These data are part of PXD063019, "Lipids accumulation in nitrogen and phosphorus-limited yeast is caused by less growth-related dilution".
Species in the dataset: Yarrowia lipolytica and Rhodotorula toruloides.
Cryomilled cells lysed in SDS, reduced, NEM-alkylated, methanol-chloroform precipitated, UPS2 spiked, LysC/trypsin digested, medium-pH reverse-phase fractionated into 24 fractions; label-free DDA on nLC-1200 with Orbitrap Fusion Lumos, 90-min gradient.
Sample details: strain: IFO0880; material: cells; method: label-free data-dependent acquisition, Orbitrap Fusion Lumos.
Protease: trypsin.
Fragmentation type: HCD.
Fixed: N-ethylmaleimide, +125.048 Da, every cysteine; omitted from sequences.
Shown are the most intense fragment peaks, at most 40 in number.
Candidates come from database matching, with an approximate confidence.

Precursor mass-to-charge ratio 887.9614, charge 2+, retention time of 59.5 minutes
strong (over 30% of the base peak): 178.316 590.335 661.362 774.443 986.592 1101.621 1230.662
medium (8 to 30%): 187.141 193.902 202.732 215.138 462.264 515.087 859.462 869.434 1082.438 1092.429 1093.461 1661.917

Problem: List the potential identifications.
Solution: LTDSQEDVLLAQSVTR
How sure: high, 99%

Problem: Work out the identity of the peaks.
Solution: 1230.662: y11, 661.362: y6, 774.443: y7, 1101.621: y10, 986.592: y9, 215.138: b2, 462.264: y4, 187.141: a2

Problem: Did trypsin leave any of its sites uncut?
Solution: The peptide contains none.